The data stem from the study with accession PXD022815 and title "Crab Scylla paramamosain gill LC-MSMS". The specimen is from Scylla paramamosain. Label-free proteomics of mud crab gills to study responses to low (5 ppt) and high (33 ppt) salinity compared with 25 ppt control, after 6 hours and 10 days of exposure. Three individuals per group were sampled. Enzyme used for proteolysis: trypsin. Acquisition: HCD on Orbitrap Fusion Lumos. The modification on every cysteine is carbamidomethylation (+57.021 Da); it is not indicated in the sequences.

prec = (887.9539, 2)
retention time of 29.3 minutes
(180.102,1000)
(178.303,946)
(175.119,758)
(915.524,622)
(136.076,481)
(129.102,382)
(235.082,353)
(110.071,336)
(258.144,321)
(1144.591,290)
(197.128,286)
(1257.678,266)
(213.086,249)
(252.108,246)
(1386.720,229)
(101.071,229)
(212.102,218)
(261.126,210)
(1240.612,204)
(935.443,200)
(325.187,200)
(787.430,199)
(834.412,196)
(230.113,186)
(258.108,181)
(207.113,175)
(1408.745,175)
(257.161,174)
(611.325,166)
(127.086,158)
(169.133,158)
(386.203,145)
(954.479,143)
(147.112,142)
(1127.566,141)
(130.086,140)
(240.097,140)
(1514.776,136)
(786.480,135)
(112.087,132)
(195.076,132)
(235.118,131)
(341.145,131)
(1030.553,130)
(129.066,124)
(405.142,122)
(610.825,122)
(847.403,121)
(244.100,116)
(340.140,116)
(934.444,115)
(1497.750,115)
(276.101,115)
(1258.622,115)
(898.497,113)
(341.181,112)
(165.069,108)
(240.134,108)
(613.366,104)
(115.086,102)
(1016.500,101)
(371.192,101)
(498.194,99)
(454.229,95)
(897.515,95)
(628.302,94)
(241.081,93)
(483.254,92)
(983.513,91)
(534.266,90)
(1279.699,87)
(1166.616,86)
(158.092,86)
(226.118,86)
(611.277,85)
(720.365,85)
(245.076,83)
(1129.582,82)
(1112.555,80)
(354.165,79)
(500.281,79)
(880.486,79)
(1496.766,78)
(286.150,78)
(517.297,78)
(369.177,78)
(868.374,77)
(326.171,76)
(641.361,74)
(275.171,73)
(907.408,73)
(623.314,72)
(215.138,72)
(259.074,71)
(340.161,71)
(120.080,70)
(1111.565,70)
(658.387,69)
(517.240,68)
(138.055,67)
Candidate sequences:
1) LM[+15.9949]QELNDERLLEQK: near certain
Molecular formula: C74H127N21O27S | Monoisotopic mass: 1773.8931 Da | Share of listed intensity explained: 31% | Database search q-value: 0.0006
Annotation:
y7	915.524
y1-H2O	129.102
y2-NH3	258.144
y9	1144.591
b2-CH4SO	197.128
y10	1257.678
y11	1386.720
immonium Q	101.071
b2	261.126
b3-CH4SO	325.187
y2-H2O	257.161
y3-H2O	386.203
y1	147.112
y9-NH3	1127.566
y1-NH3	130.086
y12	1514.776
y6	786.480
immonium R-NH3	112.087
y8	1030.553
int. M[+15.9949]QE	405.142
y12-NH3	1497.750
y7-NH3	898.497
int. QEL	371.192
b4-CH4SO	454.229
y7-H2O	897.515
y12-H2O	1496.766
y4	517.297
y2	275.171